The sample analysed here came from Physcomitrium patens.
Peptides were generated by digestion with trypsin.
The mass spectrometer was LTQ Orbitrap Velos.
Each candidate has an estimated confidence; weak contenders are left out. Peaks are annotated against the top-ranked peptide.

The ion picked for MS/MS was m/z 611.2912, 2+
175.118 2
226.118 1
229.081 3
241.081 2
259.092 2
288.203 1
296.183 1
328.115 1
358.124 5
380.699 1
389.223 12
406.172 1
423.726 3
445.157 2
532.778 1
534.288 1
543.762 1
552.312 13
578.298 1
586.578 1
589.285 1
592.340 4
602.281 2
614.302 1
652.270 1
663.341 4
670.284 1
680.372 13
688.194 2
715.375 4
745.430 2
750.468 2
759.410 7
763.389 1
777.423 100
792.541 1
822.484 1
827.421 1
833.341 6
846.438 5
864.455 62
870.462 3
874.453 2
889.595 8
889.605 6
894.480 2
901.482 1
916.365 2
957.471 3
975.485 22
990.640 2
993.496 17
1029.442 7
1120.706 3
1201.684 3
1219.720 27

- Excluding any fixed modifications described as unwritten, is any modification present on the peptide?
  Yes. Mods: acetylation on the N-terminus.

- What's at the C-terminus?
  Residue: arginine (R).

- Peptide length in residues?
  It has 10 residues.

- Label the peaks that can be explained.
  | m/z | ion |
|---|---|
| 175.118 | y(1) |
| 226.118 | internal-PQ |
| 229.081 | b(2) |
| 241.081 | internal-EE-H2O |
| 259.092 | internal-EE |
| 288.203 | y(2) |
| 358.124 | b(3) |
| 380.699 | y(6)-NH3++ |
| 423.726 | y(7)-H2O++ |
| 445.157 | b(4) |
| 552.312 | y(4) |
| 602.281 | prec-H2O++ |
| 663.341 | y(5)-NH3 |
| 680.372 | y(5) |
| 759.410 | y(6)-H2O |
| 777.423 | y(6) |
| 846.438 | y(7)-H2O |
| 864.455 | y(7) |
| 916.365 | b(8)-H2O |
| 975.485 | y(8)-H2O |
| 993.496 | y(8) |
| 1029.442 | b(9)-H2O |

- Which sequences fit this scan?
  {"[Acetyl]-GEESPQYTLR": 0.99}

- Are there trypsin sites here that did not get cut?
  Zero.

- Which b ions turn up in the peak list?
  b2, b3 and b4.